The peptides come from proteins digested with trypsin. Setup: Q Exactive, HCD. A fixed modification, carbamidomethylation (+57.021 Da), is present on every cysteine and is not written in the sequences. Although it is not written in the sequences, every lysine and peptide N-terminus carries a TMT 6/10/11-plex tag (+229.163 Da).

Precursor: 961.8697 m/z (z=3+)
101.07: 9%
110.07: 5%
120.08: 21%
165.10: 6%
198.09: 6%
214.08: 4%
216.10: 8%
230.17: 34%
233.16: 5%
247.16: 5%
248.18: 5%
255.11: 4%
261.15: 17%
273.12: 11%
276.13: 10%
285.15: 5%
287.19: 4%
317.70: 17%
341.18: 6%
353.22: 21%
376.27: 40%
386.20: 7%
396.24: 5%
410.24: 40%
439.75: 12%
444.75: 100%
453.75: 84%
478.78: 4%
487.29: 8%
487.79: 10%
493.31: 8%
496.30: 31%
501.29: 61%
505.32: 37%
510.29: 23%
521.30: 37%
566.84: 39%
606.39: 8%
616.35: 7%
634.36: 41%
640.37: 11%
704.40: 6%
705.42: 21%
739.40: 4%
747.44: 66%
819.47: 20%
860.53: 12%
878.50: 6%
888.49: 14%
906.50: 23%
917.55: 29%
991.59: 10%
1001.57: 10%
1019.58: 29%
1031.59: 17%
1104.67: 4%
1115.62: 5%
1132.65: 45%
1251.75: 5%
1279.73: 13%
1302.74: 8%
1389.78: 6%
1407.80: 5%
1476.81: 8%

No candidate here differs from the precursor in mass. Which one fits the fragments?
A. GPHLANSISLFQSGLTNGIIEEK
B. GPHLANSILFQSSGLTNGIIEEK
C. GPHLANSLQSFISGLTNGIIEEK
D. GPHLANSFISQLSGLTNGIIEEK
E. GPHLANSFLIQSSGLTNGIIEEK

Answer: B
Matched b and y ion counts: 22 for A, 27 for B, 22 for C, 20 for D and 25 for E.

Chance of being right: 0.99
Matched peaks: 376.27 y1, 505.32 y2, 634.36 y3, 747.44 y4, 860.53 y5, 917.55 y6, 1031.59 y7, 1302.74 y10, 1389.78 y11, 1476.81 y12, 287.19 b1, 521.30 b3, 261.15 b3^2, 317.70 b4^2, 705.42 b5, 353.22 b5^2, 819.47 b6, 410.24 b6^2, 906.50 b7, 453.75 b7^2, 1019.58 b8, 510.29 b8^2, 566.84 b9^2, 1279.73 b10, 640.37 b10^2, 1407.80 b11, 704.40 b11^2, 616.35 y3-H2O, 1115.62 y8-NH3, 888.49 b7-H2O, 444.75 b7-H2O^2, 1001.57 b8-H2O, 501.29 b8-H2O^2, 739.40 b12-NH3^2, 493.31 a3, 878.50 a7, 991.59 a8, 1251.75 a10, 198.09 internal-QS-H2O, 216.10 internal-QS, 255.11 internal-ANS-H2O, 273.12 internal-ANS, 276.13 internal-FQ, 285.15 internal-NGI, 386.20 internal-LANS, 101.07 Q immonium, 110.07 H immonium, 120.08 F immonium, 230.17 intact tag